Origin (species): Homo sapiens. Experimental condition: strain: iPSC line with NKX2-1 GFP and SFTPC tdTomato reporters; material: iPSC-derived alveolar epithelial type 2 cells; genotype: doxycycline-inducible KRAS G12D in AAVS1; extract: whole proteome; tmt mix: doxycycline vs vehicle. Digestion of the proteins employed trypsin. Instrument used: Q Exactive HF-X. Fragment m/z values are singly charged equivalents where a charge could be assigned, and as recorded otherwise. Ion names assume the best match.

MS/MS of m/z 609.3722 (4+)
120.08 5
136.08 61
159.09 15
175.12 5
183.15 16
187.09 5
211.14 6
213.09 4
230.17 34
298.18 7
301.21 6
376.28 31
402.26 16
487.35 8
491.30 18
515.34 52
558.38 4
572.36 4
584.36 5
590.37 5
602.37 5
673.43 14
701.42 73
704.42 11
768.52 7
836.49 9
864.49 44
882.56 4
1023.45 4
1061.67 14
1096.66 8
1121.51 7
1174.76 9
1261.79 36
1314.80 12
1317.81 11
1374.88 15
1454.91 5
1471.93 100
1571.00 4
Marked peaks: 376.28 [y1+ +K[TMT6plex]]; 491.30 [y2+ +D]; 590.37 [y3+ +V]; 704.42 [y4+ +N]; 1061.67 [y5+ +K[TMT6plex]]; 1174.76 [y6+ +L]; 1261.79 [y7+ +S]; 1374.88 [y8+ +L]; 1471.93 [y9+ +P]; 1571.00 [y10+ +V]; 301.21 [b1+ +[TMT6plex]-A]; 402.26 [b2+ +T]; 515.34 [b3+ +L]; 701.42 [b4+ +W]; 864.49 [b5+ +Y]; 572.36 [y3-H2O+]; 1454.91 [y9-NH3+]; 487.35 [a3+]; 673.43 [a4+]; 836.49 [a5+]; 183.15 [int. PL-CO]; 211.14 [int. PL]; 298.18 [int. PLS]; 558.38 [int. SLK[TMT6plex]]; 768.52 [int. PLSLK[TMT6plex]]; 882.56 [int. PLSLK[TMT6plex]N]; 136.08 [immonium Y]; 159.09 [immonium W]; 230.17 [whole tag]
Likeliest peptide: [TMT6plex]-ATLWYVPLSLK[TMT6plex]NVDK[TMT6plex]
Estimated confidence: near certain
Modifications: a TMT 6/10/11-plex tag on the N-terminus, a TMT 6/10/11-plex tag on K11 and a TMT 6/10/11-plex tag on K15 | Calculated mass: 2433.4604 Da | Mass error: -0.3 ppm | Share of listed intensity explained: 90% | Cleavages seen: 14 of 14 | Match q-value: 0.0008 | Protein: Cytosolic acyl coenzyme A thioester hydrolase (ACOT7, O00154) | Position in protein: 158-172 | Species: Homo sapiens | Precursor neutral mass: 2433.460 Da